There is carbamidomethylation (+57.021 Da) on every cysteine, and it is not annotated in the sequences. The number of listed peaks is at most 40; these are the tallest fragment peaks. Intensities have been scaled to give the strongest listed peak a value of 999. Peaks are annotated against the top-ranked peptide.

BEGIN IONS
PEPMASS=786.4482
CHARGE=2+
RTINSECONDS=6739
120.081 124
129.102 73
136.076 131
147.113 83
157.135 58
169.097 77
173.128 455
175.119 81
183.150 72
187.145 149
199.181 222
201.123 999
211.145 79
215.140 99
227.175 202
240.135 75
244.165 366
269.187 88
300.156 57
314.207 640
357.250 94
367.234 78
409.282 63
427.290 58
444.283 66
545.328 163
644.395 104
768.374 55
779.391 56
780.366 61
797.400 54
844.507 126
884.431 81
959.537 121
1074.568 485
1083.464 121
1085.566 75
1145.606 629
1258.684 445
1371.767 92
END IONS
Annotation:
201.123: b2
314.207: b3
1145.606: y11
1074.568: y10
173.128: a2
1258.684: y12
244.165: y2
199.181: int(LI-CO)
227.175: int(LI)
545.328: y5
844.507: y8
959.537: y9
644.395: y6
357.250: y3
1371.767: y13
147.113: y1
211.145: int(LP)
129.102: y1-H2O
183.150: int(LP-CO)
444.283: y4
409.282: b4-H2O
427.290: b4
300.156: int(LAD)
797.400: b8-H2O
Leading candidate: SLILADDSIVTSLPK (prob. 0.99)
Mods: none
Molecular formula: C70H122N16O24
Theoretical neutral mass: 1570.8818 Da
Mass error: +0.0 ppm
Matched intensity: 80%
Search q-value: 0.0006
Precursor neutral mass: 1570.882 Da
Order not fixed by the main ion series: S1-L2, S8-I9

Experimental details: Proteins were subjected to digestion with trypsin. Fragmentation | HCD.